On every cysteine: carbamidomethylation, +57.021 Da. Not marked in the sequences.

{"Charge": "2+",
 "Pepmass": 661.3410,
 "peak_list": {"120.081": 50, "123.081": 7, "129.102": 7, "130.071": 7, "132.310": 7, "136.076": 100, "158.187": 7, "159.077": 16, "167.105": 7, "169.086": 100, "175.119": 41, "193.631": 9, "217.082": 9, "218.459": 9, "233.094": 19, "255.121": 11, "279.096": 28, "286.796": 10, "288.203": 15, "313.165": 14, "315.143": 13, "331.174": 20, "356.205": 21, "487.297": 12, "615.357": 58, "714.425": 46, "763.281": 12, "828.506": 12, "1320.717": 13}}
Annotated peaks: 175.12 y1 +R, 288.20 y2 +L, 487.30 y4 +QA, 615.36 y5 +Q, 714.43 y6 +V, 279.10 b2 +YD, 217.08 internal-SE, 136.08 Imm-Y
Possible peptides: {"YDSELVQQALR": 0.99}
Chemical formula: C57H92N16O20; Calculated mass: 1320.6674 Da; Precursor mass error: +0.1 ppm; Intensity explained: 46%; Cleavages seen: 6 of 10; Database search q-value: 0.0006; Neutral mass: 1320.667 Da; Order not fixed by the main ion series: Y1-D2, S3-L5, Q8-A9

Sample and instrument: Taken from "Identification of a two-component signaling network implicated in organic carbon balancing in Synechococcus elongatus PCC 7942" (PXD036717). Taxonomy: Synechococcus elongatus PCC 7942 = FACHB-805. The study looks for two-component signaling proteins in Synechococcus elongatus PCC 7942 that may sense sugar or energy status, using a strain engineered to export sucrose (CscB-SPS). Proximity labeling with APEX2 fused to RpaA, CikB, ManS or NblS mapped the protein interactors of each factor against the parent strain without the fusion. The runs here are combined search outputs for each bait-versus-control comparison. Conditions of this sample: strain: PCC 7942; material: cells; genotype: sucrose export strain (CscB-SPS); extract: streptavidin-enriched biotinylated proteins; comparison: NblS-APEX2 bait versus parent strain without fusion. Enzyme: trypsin. The mass spectrometer used for acquisition was Q Exactive. These are deconvoluted peaks, so an ion of higher charge, the precursor included, can appear at its 1+ m/z.